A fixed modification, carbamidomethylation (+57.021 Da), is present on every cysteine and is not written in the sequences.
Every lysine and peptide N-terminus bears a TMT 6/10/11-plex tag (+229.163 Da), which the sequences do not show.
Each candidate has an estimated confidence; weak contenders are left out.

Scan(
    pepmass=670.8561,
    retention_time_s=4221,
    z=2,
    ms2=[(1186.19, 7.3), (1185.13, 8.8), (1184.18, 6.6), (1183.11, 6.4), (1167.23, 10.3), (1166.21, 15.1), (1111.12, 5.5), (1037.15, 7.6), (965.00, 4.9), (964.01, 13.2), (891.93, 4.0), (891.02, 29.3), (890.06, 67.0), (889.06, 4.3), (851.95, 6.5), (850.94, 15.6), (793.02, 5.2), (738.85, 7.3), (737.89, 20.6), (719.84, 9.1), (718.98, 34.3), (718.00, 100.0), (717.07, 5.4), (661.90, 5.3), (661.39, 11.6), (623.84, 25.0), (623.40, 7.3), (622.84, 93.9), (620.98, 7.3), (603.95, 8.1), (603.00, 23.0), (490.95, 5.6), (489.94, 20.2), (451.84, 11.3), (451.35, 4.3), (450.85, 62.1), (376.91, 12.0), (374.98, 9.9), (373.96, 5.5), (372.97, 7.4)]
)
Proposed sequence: FILN[+0.9840]GDFER
Confidence: very likely, 95%
Other contenders: n/a
Mods: deamidation on N4 | Elemental formula: C59[13C]4H94N13[15N]O18 | Monoisotopic mass: 1339.6975 Da | Mass error: +0.1 ppm | Backbone bonds with an ion: 7 of 8 | From protein: Contactin-associated protein 1 (CNTNAP1, P78357) | Measured neutral mass: 1339.698 Da | Stretches of unproven order: G5-D6
Peak identities:
y3 +FER	450.85
y5 +GD	622.84
y6 +N[+0.9840]	737.89
y7 +L	850.94
y8 +I	964.01
b1 +F	376.91
b2 +I	489.94
b3 +L	603.00
b4 +N[+0.9840]	718.00
b6 +GD	890.06
b7 +F	1037.15
b8 +E	1166.21
parent-H2O²⁺	661.39
b2+i	490.95
b3+i	603.95
b4+i	718.98
y6+i	738.85
y7+i	851.95
b6+i	891.02
y8+i	965.00
b8+i	1167.23

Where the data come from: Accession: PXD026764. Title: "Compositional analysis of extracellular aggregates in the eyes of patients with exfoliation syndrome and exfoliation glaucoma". The sample analysed here came from Homo sapiens. Sample conditions: material: lens capsule; fraction: 23% acetonitrile elution step. The proteins were cleaved with trypsin. Which instrument and fragmentation? Orbitrap Fusion and CID. Low-resolution MS/MS; allow 0.5 m/z on fragment masses.